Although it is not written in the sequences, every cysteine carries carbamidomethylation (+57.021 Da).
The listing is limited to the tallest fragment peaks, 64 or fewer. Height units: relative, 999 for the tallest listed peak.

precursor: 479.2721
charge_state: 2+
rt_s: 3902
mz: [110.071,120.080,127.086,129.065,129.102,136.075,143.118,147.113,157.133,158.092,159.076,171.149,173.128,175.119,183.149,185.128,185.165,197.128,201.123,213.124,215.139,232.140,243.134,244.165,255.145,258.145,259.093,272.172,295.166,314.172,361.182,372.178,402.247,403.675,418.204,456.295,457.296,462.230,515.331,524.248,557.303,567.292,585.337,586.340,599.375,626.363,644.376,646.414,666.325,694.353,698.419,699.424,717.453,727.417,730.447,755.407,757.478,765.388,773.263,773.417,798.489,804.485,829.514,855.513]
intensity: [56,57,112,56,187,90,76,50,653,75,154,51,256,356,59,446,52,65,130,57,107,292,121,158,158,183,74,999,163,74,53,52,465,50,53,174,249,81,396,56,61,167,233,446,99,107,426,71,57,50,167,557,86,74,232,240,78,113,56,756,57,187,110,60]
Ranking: {"ALEELGIGR": 0.99}
Mods: none
Source protein: DNA topoisomerase 1 (topA, P9WG49)
Position in protein: 525-533
Annotated peaks: a2 157.133, y1-NH3 158.092, y1 175.119, b2 185.128, y2 232.140, b3 314.172, LEE internal 372.178, y4 402.247, y5 515.331, y6-H2O 626.363, y6 644.376, y7-H2O 755.407, y7 773.417

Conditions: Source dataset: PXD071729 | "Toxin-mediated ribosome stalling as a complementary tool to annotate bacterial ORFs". The sample under study is from Mycobacterium tuberculosis H37Rv. Enzymatic digestion was performed using trypsin. Measurements were performed with Orbitrap Eclipse as the instrument.